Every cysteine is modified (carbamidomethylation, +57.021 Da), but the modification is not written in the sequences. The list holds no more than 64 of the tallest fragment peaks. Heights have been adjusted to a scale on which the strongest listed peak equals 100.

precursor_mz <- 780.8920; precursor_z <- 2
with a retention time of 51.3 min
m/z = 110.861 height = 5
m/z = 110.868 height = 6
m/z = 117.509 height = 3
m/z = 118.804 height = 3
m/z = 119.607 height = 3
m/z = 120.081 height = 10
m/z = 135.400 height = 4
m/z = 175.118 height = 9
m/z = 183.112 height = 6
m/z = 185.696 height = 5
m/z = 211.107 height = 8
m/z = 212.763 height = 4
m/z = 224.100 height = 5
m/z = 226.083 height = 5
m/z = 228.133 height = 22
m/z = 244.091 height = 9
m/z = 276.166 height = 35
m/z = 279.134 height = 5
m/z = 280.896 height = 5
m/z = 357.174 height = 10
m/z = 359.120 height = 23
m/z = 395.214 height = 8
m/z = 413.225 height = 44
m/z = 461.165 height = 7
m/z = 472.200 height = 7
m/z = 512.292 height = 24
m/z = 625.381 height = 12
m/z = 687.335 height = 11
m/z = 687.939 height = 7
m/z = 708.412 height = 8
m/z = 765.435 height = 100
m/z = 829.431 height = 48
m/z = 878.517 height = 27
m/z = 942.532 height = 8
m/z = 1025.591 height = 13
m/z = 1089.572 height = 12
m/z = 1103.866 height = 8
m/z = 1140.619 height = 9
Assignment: LNEDFLGM[+15.9949]LVHTR
Probability: 99%
Protein: Fin bud initiation factor homolog (FIBIN, Q8TAL6); Residues: 158-170
Peak identities: 120.08 immonium F; 175.12 y1; 211.11 b2-NH3; 226.08 internal NE-H2O; 228.13 b2; 244.09 internal NE; 276.17 y2; 357.17 b3; 359.12 internal NED; 395.21 y3-H2O; 413.23 y3; 472.20 b4; 512.29 y4; 625.38 y5; 708.41 y6-CH4SO; 765.44 y7-CH4SO; 829.43 y7; 878.52 y8-CH4SO; 1025.59 y9-CH4SO; 1089.57 y9; 1140.62 y10-CH4SO

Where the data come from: Sample source (organism): Homo sapiens. enzyme=trypsin. Fragmentation | HCD.